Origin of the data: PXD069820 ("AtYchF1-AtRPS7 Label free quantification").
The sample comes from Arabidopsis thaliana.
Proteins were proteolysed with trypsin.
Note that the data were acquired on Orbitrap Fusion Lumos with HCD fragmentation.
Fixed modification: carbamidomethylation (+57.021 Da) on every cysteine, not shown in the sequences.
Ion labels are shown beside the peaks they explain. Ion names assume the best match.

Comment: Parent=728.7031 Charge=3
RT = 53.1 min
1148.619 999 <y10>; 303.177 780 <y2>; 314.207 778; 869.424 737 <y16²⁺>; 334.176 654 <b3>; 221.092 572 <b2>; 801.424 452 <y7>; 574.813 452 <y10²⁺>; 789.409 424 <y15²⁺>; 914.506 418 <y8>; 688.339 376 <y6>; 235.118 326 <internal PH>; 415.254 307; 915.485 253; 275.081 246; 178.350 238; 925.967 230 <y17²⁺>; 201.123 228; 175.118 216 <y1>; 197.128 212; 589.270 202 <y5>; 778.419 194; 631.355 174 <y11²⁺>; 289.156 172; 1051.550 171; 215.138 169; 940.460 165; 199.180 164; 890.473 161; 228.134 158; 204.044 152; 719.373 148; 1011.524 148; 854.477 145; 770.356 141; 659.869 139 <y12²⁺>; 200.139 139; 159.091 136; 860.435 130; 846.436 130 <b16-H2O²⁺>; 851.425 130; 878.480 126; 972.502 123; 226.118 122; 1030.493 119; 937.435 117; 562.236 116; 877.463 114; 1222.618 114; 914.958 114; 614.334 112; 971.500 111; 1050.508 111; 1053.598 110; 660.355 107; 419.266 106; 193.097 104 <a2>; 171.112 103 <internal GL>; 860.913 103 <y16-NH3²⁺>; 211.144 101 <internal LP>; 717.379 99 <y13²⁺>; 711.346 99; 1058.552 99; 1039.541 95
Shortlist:
- YGLLCGSDGLPHLIVNGDQR (near certain, 99%)
Chemical formula: C94H150N28O30S
Precursor error: +3.7 ppm
Share of listed intensity explained: 53%
Observed mass: 2183.087 Da
Order not shown by the fragments: Y1-G2, G6-S7, P11-H12, N16-D18